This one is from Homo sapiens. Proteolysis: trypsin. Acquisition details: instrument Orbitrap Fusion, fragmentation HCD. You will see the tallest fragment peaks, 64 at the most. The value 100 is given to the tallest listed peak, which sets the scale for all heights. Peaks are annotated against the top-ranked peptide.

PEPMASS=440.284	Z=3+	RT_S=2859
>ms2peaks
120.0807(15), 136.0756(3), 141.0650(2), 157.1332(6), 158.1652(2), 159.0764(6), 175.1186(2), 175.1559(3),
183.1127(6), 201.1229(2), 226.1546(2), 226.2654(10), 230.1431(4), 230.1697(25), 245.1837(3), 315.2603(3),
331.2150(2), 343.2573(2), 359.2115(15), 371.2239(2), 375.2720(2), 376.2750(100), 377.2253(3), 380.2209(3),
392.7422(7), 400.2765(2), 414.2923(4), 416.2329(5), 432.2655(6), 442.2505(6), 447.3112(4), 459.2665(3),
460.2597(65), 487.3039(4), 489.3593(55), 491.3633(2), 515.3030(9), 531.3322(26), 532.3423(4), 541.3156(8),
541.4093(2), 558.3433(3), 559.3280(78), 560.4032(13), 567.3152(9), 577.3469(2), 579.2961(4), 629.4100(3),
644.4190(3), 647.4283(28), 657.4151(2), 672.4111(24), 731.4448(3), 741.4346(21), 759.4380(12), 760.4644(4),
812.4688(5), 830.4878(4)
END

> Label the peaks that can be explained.
y_1 376.2750; y_2 489.3593; y_2^2 245.1837; y_4 647.4283; b_1 359.2115; b_2 460.2597; b_3 559.3280; b_4 672.4111; b_5 759.4380; b_6 830.4878; b_2-H2O 442.2505; b_3-H2O 541.3156; b_5-H2O 741.4346; b_6-H2O 812.4688; a_1 331.2150; a_2 432.2655; a_3 531.3322; a_4 644.4190; a_5 731.4448; internal SA-H2O 141.0650; internal SA 159.0764; internal TV-H2O 183.1127; internal TV 201.1229; tag ion 230.1697

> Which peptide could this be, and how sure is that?
(+229.16)-ETVLSALK(+229.16) - confident, 99%